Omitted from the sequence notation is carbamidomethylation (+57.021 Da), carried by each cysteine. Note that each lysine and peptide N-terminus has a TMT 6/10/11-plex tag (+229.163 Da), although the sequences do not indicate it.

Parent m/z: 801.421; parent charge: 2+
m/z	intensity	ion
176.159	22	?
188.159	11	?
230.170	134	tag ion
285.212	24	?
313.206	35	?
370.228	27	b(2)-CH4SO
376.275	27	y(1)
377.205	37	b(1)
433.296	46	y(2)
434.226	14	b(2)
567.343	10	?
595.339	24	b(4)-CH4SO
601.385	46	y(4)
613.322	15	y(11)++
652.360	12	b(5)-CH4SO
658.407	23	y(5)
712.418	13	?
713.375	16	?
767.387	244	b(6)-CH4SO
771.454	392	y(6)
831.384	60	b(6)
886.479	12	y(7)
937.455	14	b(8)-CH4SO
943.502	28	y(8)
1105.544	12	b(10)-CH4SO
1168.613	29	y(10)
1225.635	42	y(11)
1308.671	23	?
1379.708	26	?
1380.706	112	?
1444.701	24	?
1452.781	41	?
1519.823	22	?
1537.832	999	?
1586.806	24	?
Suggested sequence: M[+15.9949]GPQGDP[+15.9949]GPAGK
Estimated probability: 90%
Alternative assignments: nothing close
Elemental formula: C62[13C]8H114N16[15N]2O22S | Monoisotopic mass: 1600.8285 Da | Matched intensity: 47% | Backbone bonds with an ion: 9 of 11 | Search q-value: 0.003 | Protein: Uncharacterized protein (NEMVEDRAFT_v1g215690, A7SQ56) | Location: 315-326 | Taxon: Nematostella vectensis | Neutral mass: 1600.827 Da | Stretches of unproven order: P3-Q4, P9-A10

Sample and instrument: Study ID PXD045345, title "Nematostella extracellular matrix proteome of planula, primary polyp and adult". Species: Nematostella vectensis. Sample details: material: decellularized mesoglea (extracellular matrix). Cleavage enzyme: trypsin. Mass spectrometer: Q Exactive.